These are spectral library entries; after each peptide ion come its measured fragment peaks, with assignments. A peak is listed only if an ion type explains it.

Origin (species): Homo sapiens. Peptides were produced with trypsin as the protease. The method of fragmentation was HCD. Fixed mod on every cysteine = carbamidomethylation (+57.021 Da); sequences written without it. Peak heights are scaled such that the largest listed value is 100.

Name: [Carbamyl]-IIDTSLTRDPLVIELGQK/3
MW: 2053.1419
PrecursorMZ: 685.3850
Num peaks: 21
147.113 63 y1
157.097 100 b1
257.161 11 y2-H2O
258.144 13 y2-NH3
270.182 27 b2
275.172 11 y2
299.172 9 int. LGQ
332.195 36 y3
342.204 9 int. VIE
445.278 51 y4
486.265 12 b4
574.323 42 y5
784.958 14 y14++
786.470 36 y7
835.482 60 y15++
883.981 9 y16-H2O++
892.991 75 y16++
949.534 49 y17++
996.614 26 y9
1058.555 24 b9
1268.689 12 b11
Assignment confidence: very likely